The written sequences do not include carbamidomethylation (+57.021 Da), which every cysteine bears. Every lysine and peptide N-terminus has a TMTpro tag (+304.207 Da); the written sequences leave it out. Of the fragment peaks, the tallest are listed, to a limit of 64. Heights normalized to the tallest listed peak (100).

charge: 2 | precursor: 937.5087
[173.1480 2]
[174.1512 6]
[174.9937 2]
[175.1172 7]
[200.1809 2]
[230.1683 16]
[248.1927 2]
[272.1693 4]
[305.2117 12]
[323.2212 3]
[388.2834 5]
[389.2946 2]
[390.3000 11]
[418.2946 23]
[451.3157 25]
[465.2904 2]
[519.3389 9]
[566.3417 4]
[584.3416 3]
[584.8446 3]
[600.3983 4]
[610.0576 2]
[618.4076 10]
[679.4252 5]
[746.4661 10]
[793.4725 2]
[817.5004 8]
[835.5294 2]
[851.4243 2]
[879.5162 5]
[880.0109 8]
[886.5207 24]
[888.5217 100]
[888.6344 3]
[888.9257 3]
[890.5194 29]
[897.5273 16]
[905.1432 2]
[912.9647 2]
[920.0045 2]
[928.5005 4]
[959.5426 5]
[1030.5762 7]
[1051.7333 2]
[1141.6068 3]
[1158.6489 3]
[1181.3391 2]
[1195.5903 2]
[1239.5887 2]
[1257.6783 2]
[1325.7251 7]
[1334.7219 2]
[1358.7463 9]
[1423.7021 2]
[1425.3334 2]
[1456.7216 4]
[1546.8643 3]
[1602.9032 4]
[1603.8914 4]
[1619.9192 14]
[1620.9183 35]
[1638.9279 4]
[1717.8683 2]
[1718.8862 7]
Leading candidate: ITVQAS[Phospho]PNLDK
How sure: 99%
Other candidates: none in contention
Intensity explained: 62%
Stretches of unproven order: none
Peaks accounted for:
ion	m/z
intact tag	305.21
a1	390.30
b1	418.29
y1	451.32
b2	519.34
y2	566.34
b3-18	600.40
b3	618.41
y3	679.43
b4	746.47
y4	793.47
b5	817.50
b6-98	886.52
prec-98(2+)	888.52
y5	890.52
prec-18(2+)	928.50
y6-98	959.54
y7-98	1030.58
b8	1195.59
y8-17	1239.59
b10-98	1325.73
y10-98	1358.75
b10	1423.70
y10	1456.72

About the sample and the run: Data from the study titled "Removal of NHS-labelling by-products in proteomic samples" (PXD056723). The study's record names Homo sapiens and Bos taurus. Protein cleavage by trypsin. Mass spectrometer Orbitrap Ascend, fragmentation HCD.